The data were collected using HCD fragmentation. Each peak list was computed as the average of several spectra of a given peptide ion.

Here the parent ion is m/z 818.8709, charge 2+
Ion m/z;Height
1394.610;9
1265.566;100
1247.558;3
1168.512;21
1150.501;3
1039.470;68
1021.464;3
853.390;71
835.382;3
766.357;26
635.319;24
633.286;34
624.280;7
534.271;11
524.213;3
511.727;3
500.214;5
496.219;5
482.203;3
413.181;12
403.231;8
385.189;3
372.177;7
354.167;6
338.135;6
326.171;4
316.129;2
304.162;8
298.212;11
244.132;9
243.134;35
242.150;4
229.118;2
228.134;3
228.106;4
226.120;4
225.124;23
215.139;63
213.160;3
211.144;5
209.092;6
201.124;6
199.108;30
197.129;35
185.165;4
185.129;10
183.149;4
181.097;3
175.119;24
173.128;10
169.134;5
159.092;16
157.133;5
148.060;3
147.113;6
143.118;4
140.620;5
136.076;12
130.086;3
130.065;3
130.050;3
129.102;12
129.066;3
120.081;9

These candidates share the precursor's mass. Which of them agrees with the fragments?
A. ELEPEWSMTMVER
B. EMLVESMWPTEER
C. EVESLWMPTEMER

A, sequence ELEPEWSMTMVER. Matched ions (b and y): 14 for A, 3 for B and 3 for C.

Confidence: high, 99%
Interpreted peaks:
immonium W: 159.092
y1: 175.119
VE-CO internal: 201.124
a2: 215.139
b2-H2O: 225.124
VE internal: 229.118
b2: 243.134
y2: 304.162
EW internal: 316.129
b3-H2O: 354.167
b3: 372.177
y3: 403.231
PEW internal: 413.181
PEWS internal: 500.214
y8-NH3^2+: 511.727
y4: 534.271
y10-H2O^2+: 624.280
y10^2+: 633.286
y5: 635.319
y6: 766.357
y7-H2O: 835.382
y7: 853.390
y8-H2O: 1021.464
y8: 1039.470
y9-H2O: 1150.501
y9: 1168.512
y10-H2O: 1247.558
y10: 1265.566
y11: 1394.610